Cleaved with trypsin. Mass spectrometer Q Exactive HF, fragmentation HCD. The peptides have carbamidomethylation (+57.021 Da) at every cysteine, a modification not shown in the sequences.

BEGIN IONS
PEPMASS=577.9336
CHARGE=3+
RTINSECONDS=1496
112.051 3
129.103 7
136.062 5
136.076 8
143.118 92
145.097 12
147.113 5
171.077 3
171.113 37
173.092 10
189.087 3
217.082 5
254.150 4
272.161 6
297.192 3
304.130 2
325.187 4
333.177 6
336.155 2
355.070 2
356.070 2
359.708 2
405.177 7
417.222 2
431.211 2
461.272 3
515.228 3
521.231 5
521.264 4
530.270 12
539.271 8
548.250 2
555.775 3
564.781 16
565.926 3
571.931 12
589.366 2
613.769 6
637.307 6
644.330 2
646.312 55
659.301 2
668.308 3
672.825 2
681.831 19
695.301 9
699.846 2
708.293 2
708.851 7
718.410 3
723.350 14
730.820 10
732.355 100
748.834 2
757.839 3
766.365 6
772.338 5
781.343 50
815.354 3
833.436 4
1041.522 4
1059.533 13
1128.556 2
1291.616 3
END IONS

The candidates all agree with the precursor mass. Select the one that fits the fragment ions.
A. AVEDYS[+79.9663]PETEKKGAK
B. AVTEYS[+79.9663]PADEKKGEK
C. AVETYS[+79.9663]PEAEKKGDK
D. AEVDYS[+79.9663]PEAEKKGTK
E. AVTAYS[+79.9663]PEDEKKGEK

Select E (AVTAYS[+79.9663]PEDEKKGEK). Matched fragment ions of the b and y series: 4 for A, 12 for B, 3 for C, 3 for D and 16 for E.

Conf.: 0.99
Explained peaks: {"147.11": "y1", "333.18": "y3", "461.27": "y4", "589.37": "y5", "718.41": "y6", "359.71": "y6²⁺", "833.44": "y7", "417.22": "y7²⁺", "1059.53": "y9", "530.27": "y9²⁺", "613.77": "y10²⁺", "695.30": "y11²⁺", "730.82": "y12²⁺", "781.34": "y13²⁺", "521.23": "y13³⁺", "171.11": "b2", "272.16": "b3", "129.10": "y1-H2O", "1041.52": "y9-H2O", "521.26": "y9-H2O²⁺", "1128.56": "y10-H3PO4", "564.78": "y10-H3PO4²⁺", "1291.62": "y11-H3PO4", "646.31": "y11-H3PO4²⁺", "681.83": "y12-H3PO4²⁺", "732.36": "y13-H3PO4²⁺", "772.34": "y13-H2O²⁺", "254.15": "b3-H2O", "325.19": "b4-H2O", "143.12": "a2", "571.93": "precursor-H2O³⁺", "145.10": "internal-TA-CO", "173.09": "internal-TA", "336.16": "internal-TAY", "136.08": "imm(Y)"}